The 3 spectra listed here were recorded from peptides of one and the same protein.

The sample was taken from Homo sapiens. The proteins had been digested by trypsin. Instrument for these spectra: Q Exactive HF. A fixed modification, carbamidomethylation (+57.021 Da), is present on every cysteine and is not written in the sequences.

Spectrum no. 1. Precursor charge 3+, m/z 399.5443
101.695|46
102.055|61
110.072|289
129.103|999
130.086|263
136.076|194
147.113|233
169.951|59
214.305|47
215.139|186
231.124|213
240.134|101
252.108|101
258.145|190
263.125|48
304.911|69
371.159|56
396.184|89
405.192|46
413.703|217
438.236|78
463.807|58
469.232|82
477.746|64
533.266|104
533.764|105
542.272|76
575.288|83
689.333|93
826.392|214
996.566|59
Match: IEKHNHYQK (99%)
Assignments: 147.113: y1; 438.236: y3; 575.288: y4; 689.333: y5; 826.392: y6; 413.703: y6(2+); 477.746: y7(2+); 542.272: y8(2+); 129.103: y1-H2O; 130.086: y1-NH3; 258.145: y2-NH3; 405.192: y6-NH3(2+); 469.232: y7-NH3(2+); 533.266: y8-H2O(2+); 533.764: y8-NH3(2+); 215.139: a2; 252.108: int HN; 102.055: imm(E); 110.072: imm(H); 136.076: imm(Y)

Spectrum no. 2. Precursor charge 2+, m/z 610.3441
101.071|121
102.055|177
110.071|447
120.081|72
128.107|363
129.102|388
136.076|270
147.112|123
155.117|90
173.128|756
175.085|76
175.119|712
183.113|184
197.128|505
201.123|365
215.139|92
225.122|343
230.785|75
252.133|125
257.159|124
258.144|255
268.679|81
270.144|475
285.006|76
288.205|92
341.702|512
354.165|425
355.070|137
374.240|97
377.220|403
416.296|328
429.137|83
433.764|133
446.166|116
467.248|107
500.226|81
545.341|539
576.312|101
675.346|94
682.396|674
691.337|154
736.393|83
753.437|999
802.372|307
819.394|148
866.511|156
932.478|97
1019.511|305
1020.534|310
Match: [Gln->pyro-Glu]-QLEIAHEKLR (99%)
Assignments: 175.119: y1; 288.205: y2; 416.296: y3; 545.341: y4; 682.396: y5; 341.702: y5(2+); 753.437: y6; 377.220: y6(2+); 866.511: y7; 433.764: y7(2+); 225.122: b2; 354.165: b3; 467.248: b4; 675.346: b6; 932.478: b8; 197.128: a2; 258.144: int EK; 101.071: imm(Q); 102.055: imm(E); 110.071: imm(H)

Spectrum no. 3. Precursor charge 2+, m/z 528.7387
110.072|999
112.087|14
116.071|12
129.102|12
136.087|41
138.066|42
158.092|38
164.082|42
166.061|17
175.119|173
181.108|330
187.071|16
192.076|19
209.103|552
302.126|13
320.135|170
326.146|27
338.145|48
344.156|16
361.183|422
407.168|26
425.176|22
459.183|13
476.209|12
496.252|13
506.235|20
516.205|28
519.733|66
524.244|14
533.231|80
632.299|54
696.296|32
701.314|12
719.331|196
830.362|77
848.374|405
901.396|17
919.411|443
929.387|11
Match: HAESVGDGER (99%)
Assignments: 175.119: y1; 361.183: y3; 476.209: y4; 533.231: y5; 632.299: y6; 719.331: y7; 848.374: y8; 919.411: y9; 209.103: b2; 338.145: b3; 425.176: b4; 524.244: b5; 696.296: b7; 158.092: y1-NH3; 344.156: y3-NH3; 459.183: y4-NH3; 516.205: y5-NH3; 701.314: y7-H2O; 830.362: y8-H2O; 901.396: y9-H2O; 320.135: b3-H2O; 407.168: b4-H2O; 506.235: b5-H2O; 181.108: a2; 496.252: a5; 519.733: prec-H2O(2+); 187.071: int GE; 110.072: imm(H); 112.087: imm(R-NH3)

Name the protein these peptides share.
Alpha-2-macroglobulin receptor-associated protein (LRPAP1, P30533).

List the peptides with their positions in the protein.
IEKHNHYQK (288-296), QLEIAHEKLR (297-306), HAESVGDGER (307-316).

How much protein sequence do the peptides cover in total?
29 of 357 amino acid residues (8%).